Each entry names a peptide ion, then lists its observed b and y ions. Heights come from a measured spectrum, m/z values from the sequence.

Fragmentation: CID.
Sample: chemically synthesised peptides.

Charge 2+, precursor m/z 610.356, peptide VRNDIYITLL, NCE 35
245.186	12	y2
256.177	1	b2
346.234	18	y3
370.220	1	b3
381.201	1	b6^2+
437.743	1	b7^2+
459.318	7	y4
488.267	45	b8^2+
544.809	100	b9^2+
560.822	2	y9^2+
598.331	11	b5
622.381	6	y5
735.465	1	y6
761.394	9	b6
850.492	1	y7
874.478	47	b7
964.535	1	y8
975.526	39	b8
1088.610	7	b9

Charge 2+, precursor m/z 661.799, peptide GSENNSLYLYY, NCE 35
182.081	1	y1
274.103	1	b3
345.145	75	y2
388.146	5	b4
458.229	35	y3
502.189	14	b5
589.221	28	b6
621.292	100	y4
702.305	41	b7
734.376	21	y5
821.408	26	y6
865.369	32	b8
935.451	4	y7
978.453	55	b9
1049.494	2	y8
1141.516	62	b10
1178.536	1	y9

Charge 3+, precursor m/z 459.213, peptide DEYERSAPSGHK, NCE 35
147.113	1	y1
245.077	25	b2
263.143	26	y5^2+
284.172	1	y2
298.661	1	y6^2+
341.193	2	y3
342.177	1	y7^2+
347.146	2	b5^2+
390.662	4	b6^2+
408.140	11	b3
420.228	7	y8^2+
426.180	32	b7^2+
428.225	6	y4
474.707	2	b8^2+
484.749	19	y9^2+
518.223	1	b9^2+
525.278	80	y5
537.183	1	b4
546.733	1	b10^2+
566.281	100	y10^2+
596.315	1	y6
615.263	3	b11^2+
630.802	2	y11^2+
683.347	1	y7
693.284	2	b5
780.316	2	b6
851.353	16	b7

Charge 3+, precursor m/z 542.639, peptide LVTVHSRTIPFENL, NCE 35
213.160	1	b2
246.145	3	y2
314.207	1	b3
375.187	1	y3
397.238	1	b7^2+
413.276	1	b4
447.761	1	b8^2+
495.274	1	y8^2+
504.303	18	b9^2+
550.335	1	b5
552.830	1	b10^2+
607.320	1	y10^2+
619.309	6	y5
626.364	6	b11^2+
637.367	1	b6
656.854	1	y11^2+
690.885	18	b12^2+
707.378	11	y12^2+
732.393	1	y6
747.907	100	b13^2+
756.912	1	y13^2+
793.468	1	b7
833.440	1	y7
894.516	1	b8
989.541	1	y8
1007.600	2	b9
1076.573	1	y9

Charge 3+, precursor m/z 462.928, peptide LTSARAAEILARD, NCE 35
134.045	6	y1
181.095	1	y3^2+
215.139	15	b2
237.637	5	y4^2+
265.158	1	b5^2+
290.146	3	y2
294.179	6	y5^2+
302.171	1	b3
336.195	3	b7^2+
358.701	3	y6^2+
361.183	29	y3
373.208	3	b4
394.219	4	y7^2+
400.717	16	b8^2+
429.738	5	y8^2+
474.267	27	y4
507.788	6	y9^2+
513.801	14	b10^2+
543.307	9	y10^2+
549.319	5	b11^2+
586.823	100	y11^2+
587.351	87	y5
600.346	2	b6
627.370	99	b12^2+
637.347	23	y12^2+
671.383	3	b7
716.394	5	y6
787.431	1	y7
800.426	11	b8
858.468	1	y8
913.510	5	b9

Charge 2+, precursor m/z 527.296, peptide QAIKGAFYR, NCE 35
175.119	4	y1
200.103	7	b2
278.648	1	y4^2+
285.174	2	b6^2+
307.158	1	y5^2+
313.187	21	b3
338.182	3	y2
371.206	16	y6^2+
427.748	17	y7^2+
440.240	2	b8^2+
441.282	5	b4
463.266	15	y8^2+
485.251	11	y3
498.303	5	b5
556.288	8	y4
569.341	2	b6
613.309	100	y5
716.409	2	b7
741.404	46	y6
854.488	28	y7
879.472	4	b8
925.525	3	y8

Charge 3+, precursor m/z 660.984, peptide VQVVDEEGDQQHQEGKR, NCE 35
228.134	14	b2
245.143	1	y4^2+
303.214	1	y2
309.172	1	y5^2+
327.203	9	b3
360.235	1	y3
377.701	1	y6^2+
426.271	2	b4
441.731	1	y7^2+
489.278	1	y4
505.760	3	y8^2+
541.298	1	b5
563.273	1	y9^2+
591.784	4	y10^2+
617.337	1	y5
670.341	1	b6
682.807	1	b12^2+
720.827	9	y12^2+
746.837	1	b13^2+
754.395	1	y6
778.340	34	y13^2+
799.383	1	b7
811.358	1	b14^2+
827.874	87	y14^2+
839.869	1	b15^2+
856.405	1	b8
877.409	100	y15^2+
882.454	1	y7
903.916	1	b16^2+
941.438	4	y16^2+
971.432	1	b9
1010.513	1	y8
1099.490	1	b10
1125.540	1	y9
1182.561	1	y10
1227.549	1	b11
1311.604	1	y11
1364.608	1	b12
1621.709	1	b14

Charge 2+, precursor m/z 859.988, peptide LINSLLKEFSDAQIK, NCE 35
260.197	4	y2
341.218	2	b3
388.255	2	y3
428.250	7	b4
456.282	1	b8^2+
459.293	52	y4
469.235	1	y8^2+
541.334	10	b5
573.332	100	b10^2+
574.320	74	y5
630.845	2	b11^2+
646.366	1	y11^2+
654.419	9	b6
661.352	15	y6
666.364	4	b12^2+
689.882	5	y12^2+
730.393	9	b13^2+
746.904	38	y13^2+
782.513	4	b7
803.446	14	y14^2+
808.420	21	y7
911.556	14	b8
937.463	38	y8
1058.625	12	b9
1065.557	38	y9
1145.656	5	b10
1178.642	39	y10
1260.683	30	b11
1291.726	6	y11
1331.721	5	b12
1378.758	4	y12
1459.779	11	b13
1492.801	3	y13
1572.863	7	b14

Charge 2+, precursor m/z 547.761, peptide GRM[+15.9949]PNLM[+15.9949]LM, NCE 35
214.130	1	b2
263.142	15	y2
343.176	1	b6^2+
361.165	5	b3
410.178	8	y3
416.694	14	b7^2+
458.218	1	b4
473.236	100	b8^2+
519.251	29	y8^2+
523.262	4	y4
572.261	4	b5
637.305	1	y5
685.345	11	b6
734.358	5	y6
832.380	28	b7
881.393	4	y7
945.464	7	b8

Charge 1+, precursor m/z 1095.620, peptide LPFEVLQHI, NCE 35
358.213	2	b3
487.255	7	b4
510.303	10	y4
586.324	19	b5
609.372	11	y5
699.408	26	b6
738.414	15	y6
827.466	54	b7
885.483	13	y7
964.525	100	b8
982.536	15	y8

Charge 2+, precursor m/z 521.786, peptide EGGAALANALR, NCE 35
175.119	6	y1
187.071	1	b2
244.093	1	b3
288.203	10	y2
315.130	4	b4
329.206	1	y6^2+
359.240	10	y3
364.724	1	y7^2+
386.167	7	b5
400.243	1	y8^2+
428.754	2	y9^2+
457.264	1	y10^2+
473.283	35	y4
499.251	19	b6
544.320	100	y5
570.288	7	b7
657.404	56	y6
684.331	1	b8
728.441	29	y7
755.368	3	b9
799.478	2	y8
856.500	2	y9
868.452	5	b10
913.521	1	y10

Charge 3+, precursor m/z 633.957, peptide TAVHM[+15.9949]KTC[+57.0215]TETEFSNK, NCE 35
248.132	1	y4^2+
261.156	3	y2
272.160	4	b3
342.679	2	b6^2+
348.188	5	y3
363.177	1	y6^2+
393.202	6	b7^2+
409.219	12	b4
427.698	2	y7^2+
473.218	10	b8^2+
478.222	4	y8^2+
495.256	24	y4
523.742	7	b9^2+
556.255	14	b5
558.237	6	y9^2+
588.263	25	b10^2+
608.761	5	y10^2+
624.299	29	y5
672.809	18	y11^2+
684.350	8	b6
703.308	21	b12^2+
725.346	36	y6
746.326	55	y12^2+
776.842	11	b13^2+
785.397	5	b7
814.856	100	y13^2+
820.358	4	b14^2+
854.389	20	y7
864.390	35	y14^2+
877.380	18	b15^2+
899.909	3	y15^2+
945.428	1	b8
955.437	18	y8
1046.476	1	b9
1115.467	6	y9
1175.518	1	b10
1216.515	2	y10
1344.610	1	y11
1405.609	1	b12
1639.709	1	b14

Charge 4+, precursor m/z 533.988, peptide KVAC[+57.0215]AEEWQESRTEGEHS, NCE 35
215.090	1	y4^2+
228.171	2	b2
230.123	1	b4^2+
243.109	1	y2
265.641	3	b5^2+
272.460	1	y7^3+
279.611	1	y5^2+
299.208	6	b3
301.470	1	y8^3+
330.135	13	y6^2+
330.163	13	b6^2+
344.484	1	y9^3+
372.151	1	y3
387.171	14	y10^3+
394.684	15	b7^2+
408.186	8	y7^2+
429.173	12	y4
449.197	47	y11^3+
451.702	31	y8^2+
459.238	14	b4
487.724	32	b8^2+
492.211	18	y12^3+
492.230	18	b12^3+
516.223	100	y9^2+
551.753	21	b9^2+
558.215	3	y5
558.905	7	y14^3+
568.926	11	b14^3+
580.252	66	y10^2+
612.248	10	y15^3+
616.274	15	b10^2+
630.948	7	b16^3+
635.927	8	y16^3+
659.263	20	y6
659.318	20	b6
673.292	44	y11^2+
676.634	8	b17^3+
737.813	33	y12^2+
737.841	33	b12^2+
788.361	25	b7
788.365	25	b13^2+
802.335	8	y13^2+
837.853	1	y14^2+
902.396	1	y8
953.387	1	y16^2+
974.440	6	b8
1014.447	1	b17^2+
1031.439	1	y9
1102.499	1	b9